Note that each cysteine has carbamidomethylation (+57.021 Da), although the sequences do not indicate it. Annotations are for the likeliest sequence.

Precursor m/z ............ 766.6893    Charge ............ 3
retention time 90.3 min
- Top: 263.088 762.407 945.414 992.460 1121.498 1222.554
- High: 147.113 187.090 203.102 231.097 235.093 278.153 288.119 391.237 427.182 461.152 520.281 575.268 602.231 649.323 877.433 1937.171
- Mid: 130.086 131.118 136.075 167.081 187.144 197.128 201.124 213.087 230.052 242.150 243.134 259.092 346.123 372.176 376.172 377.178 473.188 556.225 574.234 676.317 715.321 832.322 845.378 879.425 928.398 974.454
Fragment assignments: 147.113: y_1+ | 278.153: y_2+ | 391.237: y_3+ | 520.281: y_4+ | 649.323: y_5+ | 762.407: y_6+ | 877.433: y_7+ | 992.460: y_8+ | 1121.498: y_9+ | 1222.554: y_10+ | 263.088: b_2+ | 376.172: b_3+ | 575.268: b_5+ | 676.317: b_6+ | 130.086: y_1-NH3+ | 974.454: y_8-H2O+ | 715.321: b_7-H2O+ | 945.414: b_9-H2O+ | 235.093: a_2+ | 203.102: int ET-CO | 213.087: int ET-H2O | 231.097: int ET | 242.150: int LQ | 243.134: int IE | 259.092: int EE | 288.119: int TGE | 346.123: int TED | 372.176: int IEE | 461.152: int TEDD | 473.188: int EDDI
Shortlist: {"MMLQATGETITEDDIEELMK": 0.99}
Elemental formula: C95H160N22O37S3; Precursor mass error: -0.7 ppm; Bonds covered: 14 of 19; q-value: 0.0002; Source protein: Troponin C, slow skeletal and cardiac muscles (Tnnc1, P19123)

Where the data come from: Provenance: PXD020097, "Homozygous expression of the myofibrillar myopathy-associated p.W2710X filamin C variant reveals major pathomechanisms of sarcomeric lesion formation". organism=Mus musculus. Recorded for this sample: material: soleus muscle fiber sarcoplasm, laser-microdissected; extract: tryptic digest. The protease used was trypsin. These spectra were measured on Q Exactive.